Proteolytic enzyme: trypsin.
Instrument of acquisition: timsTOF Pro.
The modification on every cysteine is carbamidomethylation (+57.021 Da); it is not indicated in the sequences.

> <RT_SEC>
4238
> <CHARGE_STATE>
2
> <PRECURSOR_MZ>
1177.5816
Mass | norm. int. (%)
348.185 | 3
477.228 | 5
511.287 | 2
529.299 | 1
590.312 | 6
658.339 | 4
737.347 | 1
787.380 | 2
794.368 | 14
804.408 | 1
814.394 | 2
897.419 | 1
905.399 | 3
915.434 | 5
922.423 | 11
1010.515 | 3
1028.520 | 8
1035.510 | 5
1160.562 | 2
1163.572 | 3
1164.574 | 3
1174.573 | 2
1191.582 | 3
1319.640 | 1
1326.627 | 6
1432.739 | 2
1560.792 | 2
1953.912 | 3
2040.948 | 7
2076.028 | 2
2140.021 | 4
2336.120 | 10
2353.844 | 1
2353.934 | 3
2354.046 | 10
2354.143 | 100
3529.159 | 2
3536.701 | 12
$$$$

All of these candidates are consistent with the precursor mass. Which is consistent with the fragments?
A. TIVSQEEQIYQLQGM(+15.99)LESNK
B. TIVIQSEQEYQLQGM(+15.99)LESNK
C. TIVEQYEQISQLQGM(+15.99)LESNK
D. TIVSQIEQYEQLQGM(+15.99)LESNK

A
Matched ions (b and y): 21 for A, 16 for B, 14 for C and 16 for D.

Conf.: very high, 99%
Ion assignments: 348.185 -> y3; 477.228 -> y4; 511.287 -> b5-H2O; 529.299 -> b5; 590.312 -> y5; 658.339 -> b6; 737.347 -> y6; 787.380 -> b7; 794.368 -> y7; 897.419 -> b8-H2O; 905.399 -> y8-NH3; 915.434 -> b8; 922.423 -> y8; 1010.515 -> b9-H2O; 1028.520 -> b9; 1035.510 -> y9; 1163.572 -> y10; 1164.574 -> y10 13C; 1191.582 -> b10; 1319.640 -> b11; 1326.627 -> y11; 1432.739 -> b12; 1560.792 -> b13; 1953.912 -> y16; 2040.948 -> y17; 2076.028 -> y18-CH4SO; 2140.021 -> y18; 2354.143 -> precursor